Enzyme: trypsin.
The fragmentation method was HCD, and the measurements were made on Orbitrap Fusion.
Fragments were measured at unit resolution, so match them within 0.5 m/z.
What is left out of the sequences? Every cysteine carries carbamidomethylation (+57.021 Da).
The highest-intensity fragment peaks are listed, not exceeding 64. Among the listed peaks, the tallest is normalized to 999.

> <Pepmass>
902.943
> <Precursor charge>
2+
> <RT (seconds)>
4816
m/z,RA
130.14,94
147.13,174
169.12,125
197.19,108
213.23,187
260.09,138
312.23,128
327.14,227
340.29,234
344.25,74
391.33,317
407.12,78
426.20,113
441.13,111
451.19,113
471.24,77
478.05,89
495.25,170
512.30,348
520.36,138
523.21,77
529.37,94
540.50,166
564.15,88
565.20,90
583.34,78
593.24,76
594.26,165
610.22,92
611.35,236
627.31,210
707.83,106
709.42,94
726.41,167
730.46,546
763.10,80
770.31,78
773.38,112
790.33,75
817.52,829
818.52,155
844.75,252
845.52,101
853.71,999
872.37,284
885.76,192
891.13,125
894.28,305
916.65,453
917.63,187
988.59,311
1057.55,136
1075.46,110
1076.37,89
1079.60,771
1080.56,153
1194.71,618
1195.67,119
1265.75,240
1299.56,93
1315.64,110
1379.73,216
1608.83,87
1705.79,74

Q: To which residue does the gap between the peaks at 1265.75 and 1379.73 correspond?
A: The two peaks differ by 113.98; this matches asparagine (N), residue mass 114.04.

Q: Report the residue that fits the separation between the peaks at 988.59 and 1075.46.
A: The step is 86.87; serine (S) has residue mass 87.03 and matches it.

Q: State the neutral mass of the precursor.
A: 1803.871 Da [(m/z − 1.00728) × 2].

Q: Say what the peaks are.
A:
  853.71 y15^2+
  817.52 y7
  1079.60 y9
  1194.71 y10
  730.46 y6
  916.65 y8
  512.30 a5
  391.33 y3
  988.59 b9
  894.28 precursor-H2O^2+
  872.37 b8-NH3
  1265.75 y11
  611.35 b6
  1379.73 y12
  917.63 y8 M+1
  147.13 y1
  726.41 b7
  540.50 y9^2+ or b5
  594.26 b6-NH3
  818.52 y7 M+1
  1080.56 y9 M+1
  520.36 y4
  1057.55 b10-H2O
  312.23 b3
  169.12 a2
  1195.67 y10 M+1
  426.20 b4
  1075.46 b10
  197.19 b2
  709.42 b7-NH3
  130.14 y1-NH3
  1076.37 b10 M+1
  1608.83 y14
  583.34 a6
  523.21 b5-NH3
  593.24 b6-H2O
  1705.79 y15

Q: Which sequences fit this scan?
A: VPDNNADYVSPLEMLK
Confidence: confident

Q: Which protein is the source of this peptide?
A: DNA starvation/stationary phase protection protein (KEC54_27210, A0A1P8QMF8), residues 102 to 117; number of other genes with the same peptide: 1.